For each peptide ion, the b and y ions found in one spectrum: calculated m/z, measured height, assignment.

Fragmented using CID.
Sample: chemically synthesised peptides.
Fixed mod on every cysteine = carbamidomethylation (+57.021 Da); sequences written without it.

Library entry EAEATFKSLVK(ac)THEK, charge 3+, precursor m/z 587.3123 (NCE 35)
- mz=201.0870 relInt=70 annotation=b_2
- mz=257.6346 relInt=90 annotation=y_4^2+
- mz=276.1554 relInt=140 annotation=y_2
- mz=330.1296 relInt=30 annotation=b_3
- mz=342.6874 relInt=140 annotation=y_5^2+
- mz=389.1925 relInt=10 annotation=b_7^2+
- mz=392.2216 relInt=230 annotation=y_6^2+
- mz=401.1667 relInt=10 annotation=b_4
- mz=413.2143 relInt=70 annotation=y_3
- mz=448.7636 relInt=80 annotation=y_7^2+
- mz=489.2505 relInt=50 annotation=b_9^2+
- mz=492.2797 relInt=130 annotation=y_8^2+
- mz=502.2144 relInt=30 annotation=b_5
- mz=514.2620 relInt=490 annotation=y_4
- mz=538.7848 relInt=30 annotation=b_10^2+
- mz=556.3271 relInt=100 annotation=y_9^2+
- mz=623.8375 relInt=20 annotation=b_11^2+
- mz=629.8613 relInt=759 annotation=y_10^2+
- mz=649.2828 relInt=20 annotation=b_6
- mz=680.3852 relInt=999 annotation=y_11^2+
- mz=684.3675 relInt=609 annotation=y_5
- mz=715.9037 relInt=929 annotation=y_12^2+
- mz=742.8908 relInt=50 annotation=b_13^2+
- mz=777.3777 relInt=20 annotation=b_7
- mz=780.4250 relInt=779 annotation=y_13^2+
- mz=783.4359 relInt=410 annotation=y_6
- mz=807.4121 relInt=190 annotation=b_14^2+
- mz=815.9436 relInt=110 annotation=y_14^2+
- mz=864.4098 relInt=10 annotation=b_8
- mz=896.5200 relInt=30 annotation=y_7
- mz=977.4938 relInt=30 annotation=b_9
- mz=983.5520 relInt=40 annotation=y_8
- mz=1076.5623 relInt=40 annotation=b_10

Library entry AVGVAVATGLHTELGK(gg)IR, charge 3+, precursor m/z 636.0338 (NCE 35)
- mz=228.1343 relInt=50 annotation=b_3
- mz=288.2030 relInt=10 annotation=y_2
- mz=327.2027 relInt=100 annotation=b_4
- mz=398.2398 relInt=70 annotation=b_5
- mz=415.2481 relInt=20 annotation=y_6^2+
- mz=465.7720 relInt=20 annotation=y_7^2+
- mz=488.7823 relInt=30 annotation=b_11^2+
- mz=497.3082 relInt=100 annotation=b_6
- mz=530.3409 relInt=50 annotation=y_3
- mz=534.3015 relInt=40 annotation=y_8^2+
- mz=539.3062 relInt=30 annotation=b_12^2+
- mz=568.3453 relInt=90 annotation=b_7
- mz=587.3624 relInt=60 annotation=y_4
- mz=590.8435 relInt=60 annotation=y_9^2+
- mz=603.8275 relInt=80 annotation=b_13^2+
- mz=619.3542 relInt=230 annotation=y_10^2+
- mz=660.3695 relInt=20 annotation=b_14^2+
- mz=669.3930 relInt=190 annotation=b_8
- mz=669.8781 relInt=110 annotation=y_11^2+
- mz=688.8802 relInt=20 annotation=b_15^2+
- mz=700.4464 relInt=50 annotation=y_5
- mz=705.3966 relInt=420 annotation=y_12^2+
- mz=726.4145 relInt=30 annotation=b_9
- mz=754.9308 relInt=430 annotation=y_13^2+
- mz=790.4493 relInt=999 annotation=y_14^2+
- mz=809.9492 relInt=30 annotation=b_16^2+
- mz=829.4890 relInt=10 annotation=y_6
- mz=839.4985 relInt=110 annotation=b_10
- mz=839.9836 relInt=60 annotation=y_15^2+
- mz=866.4912 relInt=120 annotation=b_17^2+
- mz=868.4943 relInt=460 annotation=y_16^2+
- mz=930.5367 relInt=20 annotation=y_7
- mz=1067.5956 relInt=20 annotation=y_8

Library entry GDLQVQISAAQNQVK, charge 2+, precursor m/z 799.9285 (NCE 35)
- mz=246.1812 relInt=20 annotation=y_2
- mz=286.1397 relInt=20 annotation=b_3
- mz=374.2398 relInt=30 annotation=y_3
- mz=414.1983 relInt=50 annotation=b_4
- mz=488.2827 relInt=220 annotation=y_4
- mz=513.2667 relInt=200 annotation=b_5
- mz=616.3413 relInt=230 annotation=y_5
- mz=641.3253 relInt=140 annotation=b_6
- mz=657.3622 relInt=70 annotation=y_12^2+
- mz=687.3784 relInt=390 annotation=y_6
- mz=713.9042 relInt=70 annotation=y_13^2+
- mz=754.4094 relInt=579 annotation=b_7
- mz=758.4155 relInt=340 annotation=y_7
- mz=841.4414 relInt=170 annotation=b_8
- mz=845.4476 relInt=999 annotation=y_8
- mz=912.4785 relInt=180 annotation=b_9
- mz=958.5316 relInt=380 annotation=y_9
- mz=983.5156 relInt=200 annotation=b_10
- mz=1086.5902 relInt=549 annotation=y_10
- mz=1111.5742 relInt=160 annotation=b_11
- mz=1185.6586 relInt=230 annotation=y_11
- mz=1225.6172 relInt=50 annotation=b_12
- mz=1353.6757 relInt=60 annotation=b_13
- mz=1452.7441 relInt=160 annotation=b_14

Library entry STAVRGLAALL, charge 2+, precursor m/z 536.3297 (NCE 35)
- mz=245.1860 relInt=130 annotation=y_2
- mz=316.2231 relInt=50 annotation=y_3
- mz=359.1925 relInt=10 annotation=b_4
- mz=387.2602 relInt=70 annotation=y_4
- mz=414.2403 relInt=160 annotation=b_9^2+
- mz=442.2898 relInt=40 annotation=y_9^2+
- mz=470.7823 relInt=999 annotation=b_10^2+
- mz=492.8137 relInt=40 annotation=y_10^2+
- mz=500.3443 relInt=30 annotation=y_5
- mz=515.2936 relInt=70 annotation=b_5
- mz=557.3657 relInt=20 annotation=y_6
- mz=685.3992 relInt=170 annotation=b_7
- mz=713.4669 relInt=40 annotation=y_7
- mz=756.4363 relInt=160 annotation=b_8
- mz=812.5353 relInt=20 annotation=y_8
- mz=827.4734 relInt=490 annotation=b_9
- mz=883.5724 relInt=40 annotation=y_9
- mz=940.5574 relInt=120 annotation=b_10

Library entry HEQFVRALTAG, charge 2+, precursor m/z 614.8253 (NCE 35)
- mz=248.1241 relInt=25 annotation=y_3
- mz=267.1088 relInt=350 annotation=b_2
- mz=361.2082 relInt=25 annotation=y_4
- mz=395.1674 relInt=75 annotation=b_3
- mz=399.2063 relInt=75 annotation=b_6^2+
- mz=417.7452 relInt=37 annotation=y_8^2+
- mz=434.7249 relInt=125 annotation=b_7^2+
- mz=481.7745 relInt=187 annotation=y_9^2+
- mz=491.2669 relInt=437 annotation=b_8^2+
- mz=542.2358 relInt=961 annotation=b_4
- mz=546.2958 relInt=37 annotation=y_10^2+
- mz=577.3093 relInt=437 annotation=b_10^2+
- mz=588.3464 relInt=287 annotation=y_6
- mz=641.3042 relInt=100 annotation=b_5
- mz=687.4148 relInt=200 annotation=y_7
- mz=797.4053 relInt=87 annotation=b_6
- mz=834.4832 relInt=437 annotation=y_8
- mz=868.4424 relInt=50 annotation=b_7
- mz=962.5418 relInt=999 annotation=y_9
- mz=981.5265 relInt=187 annotation=b_8
- mz=1082.5741 relInt=25 annotation=b_9
- mz=1091.5844 relInt=450 annotation=y_10

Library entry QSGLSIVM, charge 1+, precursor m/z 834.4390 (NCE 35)
- mz=249.1267 relInt=12 annotation=y_2
- mz=273.1194 relInt=12 annotation=b_3
- mz=362.2108 relInt=35 annotation=y_3
- mz=386.2034 relInt=71 annotation=b_4
- mz=449.2428 relInt=82 annotation=y_4
- mz=473.2354 relInt=200 annotation=b_5
- mz=562.3269 relInt=670 annotation=y_5
- mz=586.3195 relInt=611 annotation=b_6
- mz=619.3484 relInt=59 annotation=y_6
- mz=685.3879 relInt=999 annotation=b_7
- mz=706.3804 relInt=24 annotation=y_7

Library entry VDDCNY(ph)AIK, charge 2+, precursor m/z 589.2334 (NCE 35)
- mz=215.1026 relInt=160 annotation=b_2
- mz=260.1969 relInt=100 annotation=y_2
- mz=330.1296 relInt=130 annotation=b_3
- mz=331.2340 relInt=150 annotation=y_3
- mz=424.6722 relInt=100 annotation=y_6^2+
- mz=482.1857 relInt=999 annotation=y_7^2+
- mz=490.1602 relInt=50 annotation=b_4
- mz=539.6992 relInt=579 annotation=y_8^2+
- mz=574.2637 relInt=160 annotation=y_4
- mz=604.2031 relInt=30 annotation=b_5
- mz=688.3066 relInt=320 annotation=y_5
- mz=847.2328 relInt=90 annotation=b_6
- mz=848.3372 relInt=280 annotation=y_6
- mz=918.2699 relInt=120 annotation=b_7
- mz=963.3641 relInt=869 annotation=y_7
- mz=1031.3540 relInt=380 annotation=b_8
- mz=1078.3911 relInt=310 annotation=y_8

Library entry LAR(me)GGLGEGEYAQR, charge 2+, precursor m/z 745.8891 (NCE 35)
- mz=303.1775 relInt=50 annotation=y_2
- mz=355.2452 relInt=90 annotation=b_3
- mz=374.2146 relInt=70 annotation=y_3
- mz=384.7218 relInt=30 annotation=b_8^2+
- mz=412.2667 relInt=40 annotation=b_4
- mz=413.2325 relInt=20 annotation=b_9^2+
- mz=426.6960 relInt=10 annotation=y_7^2+
- mz=469.2881 relInt=40 annotation=b_5
- mz=477.7538 relInt=40 annotation=b_10^2+
- mz=537.2780 relInt=929 annotation=y_4
- mz=540.2595 relInt=10 annotation=y_10^2+
- mz=559.2855 relInt=50 annotation=b_11^2+
- mz=568.7702 relInt=20 annotation=y_11^2+
- mz=582.3722 relInt=80 annotation=b_6
- mz=594.8040 relInt=30 annotation=b_12^2+
- mz=639.3937 relInt=110 annotation=b_7
- mz=653.8286 relInt=90 annotation=y_12^2+
- mz=658.8333 relInt=30 annotation=b_13^2+
- mz=666.3206 relInt=80 annotation=y_5
- mz=689.3471 relInt=70 annotation=y_13^2+
- mz=723.3420 relInt=969 annotation=y_6
- mz=768.4363 relInt=719 annotation=b_8
- mz=825.4577 relInt=80 annotation=b_9
- mz=852.3846 relInt=70 annotation=y_7
- mz=909.4061 relInt=410 annotation=y_8
- mz=954.5003 relInt=999 annotation=b_10
- mz=1022.4902 relInt=120 annotation=y_9
- mz=1079.5116 relInt=230 annotation=y_10
- mz=1117.5636 relInt=250 annotation=b_11
- mz=1136.5331 relInt=849 annotation=y_11
- mz=1188.6007 relInt=300 annotation=b_12
- mz=1316.6593 relInt=410 annotation=b_13

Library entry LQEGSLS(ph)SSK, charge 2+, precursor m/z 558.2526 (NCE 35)
- mz=234.1448 relInt=40 annotation=y_2
- mz=242.1499 relInt=669 annotation=b_2
- mz=371.1925 relInt=260 annotation=b_3
- mz=373.1600 relInt=40 annotation=y_7^2+
- mz=428.2140 relInt=50 annotation=b_4
- mz=437.6813 relInt=10 annotation=y_8^2+
- mz=488.1752 relInt=170 annotation=y_4
- mz=501.7106 relInt=230 annotation=y_9^2+
- mz=515.2460 relInt=60 annotation=b_5
- mz=601.2593 relInt=130 annotation=y_5
- mz=628.3301 relInt=90 annotation=b_6
- mz=688.2913 relInt=110 annotation=y_6
- mz=745.3128 relInt=509 annotation=y_7
- mz=874.3553 relInt=999 annotation=y_8
- mz=882.3605 relInt=20 annotation=b_8
- mz=969.3925 relInt=20 annotation=b_9

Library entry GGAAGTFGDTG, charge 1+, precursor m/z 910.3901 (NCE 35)
- mz=415.1936 relInt=40 annotation=b_6
- mz=496.2038 relInt=320 annotation=y_5
- mz=562.2620 relInt=226 annotation=b_7
- mz=597.2515 relInt=146 annotation=y_6
- mz=619.2834 relInt=80 annotation=b_8
- mz=654.2729 relInt=373 annotation=y_7
- mz=725.3101 relInt=413 annotation=y_8
- mz=734.3104 relInt=706 annotation=b_9
- mz=796.3472 relInt=133 annotation=y_9
- mz=835.3581 relInt=999 annotation=b_10
- mz=853.3687 relInt=13 annotation=y_10

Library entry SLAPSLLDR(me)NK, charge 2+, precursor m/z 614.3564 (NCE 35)
- mz=201.1234 relInt=50 annotation=b_2
- mz=272.1605 relInt=40 annotation=b_3
- mz=386.7374 relInt=30 annotation=y_6^2+
- mz=430.2534 relInt=30 annotation=y_7^2+
- mz=431.2725 relInt=160 annotation=y_3
- mz=456.2453 relInt=10 annotation=b_5
- mz=478.7798 relInt=999 annotation=y_8^2+
- mz=484.2822 relInt=10 annotation=b_9^2+
- mz=514.2984 relInt=529 annotation=y_9^2+
- mz=541.3036 relInt=10 annotation=b_10^2+
- mz=546.2994 relInt=80 annotation=y_4
- mz=569.3293 relInt=50 annotation=b_6
- mz=570.8404 relInt=40 annotation=y_10^2+
- mz=659.3835 relInt=110 annotation=y_5
- mz=682.4134 relInt=10 annotation=b_7
- mz=772.4676 relInt=40 annotation=y_6
- mz=797.4404 relInt=50 annotation=b_8
- mz=859.4996 relInt=40 annotation=y_7
- mz=956.5524 relInt=290 annotation=y_8
- mz=967.5571 relInt=20 annotation=b_9
- mz=1027.5895 relInt=50 annotation=y_9
- mz=1081.6000 relInt=20 annotation=b_10

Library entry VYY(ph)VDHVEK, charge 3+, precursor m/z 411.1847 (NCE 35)
- mz=147.1128 relInt=30 annotation=y_1
- mz=256.6450 relInt=20 annotation=y_4^2+
- mz=263.1390 relInt=70 annotation=b_2
- mz=276.1554 relInt=10 annotation=y_2
- mz=363.6927 relInt=20 annotation=y_6^2+
- mz=375.2238 relInt=30 annotation=y_3
- mz=429.1651 relInt=20 annotation=b_6^2+
- mz=485.2075 relInt=999 annotation=y_7^2+
- mz=506.1687 relInt=20 annotation=b_3
- mz=512.2827 relInt=10 annotation=y_4
- mz=543.2206 relInt=40 annotation=b_8^2+
- mz=566.7392 relInt=470 annotation=y_8^2+
- mz=627.3097 relInt=20 annotation=y_5
- mz=720.2640 relInt=10 annotation=b_5
- mz=726.3781 relInt=10 annotation=y_6

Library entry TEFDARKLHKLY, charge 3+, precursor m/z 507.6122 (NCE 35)
- mz=182.0812 relInt=30 annotation=y_1
- mz=231.0975 relInt=150 annotation=b_2
- mz=295.1652 relInt=20 annotation=y_2
- mz=337.2052 relInt=20 annotation=y_5^2+
- mz=423.2602 relInt=20 annotation=y_3
- mz=424.7167 relInt=40 annotation=b_7^2+
- mz=481.2587 relInt=60 annotation=b_8^2+
- mz=493.1929 relInt=60 annotation=b_4
- mz=514.8218 relInt=140 annotation=y_8^2+
- mz=549.7881 relInt=10 annotation=b_9^2+
- mz=560.3191 relInt=30 annotation=y_4
- mz=572.3353 relInt=110 annotation=y_9^2+
- mz=613.8356 relInt=70 annotation=b_10^2+
- mz=645.8695 relInt=999 annotation=y_10^2+
- mz=670.3777 relInt=90 annotation=b_11^2+
- mz=710.3908 relInt=120 annotation=y_11^2+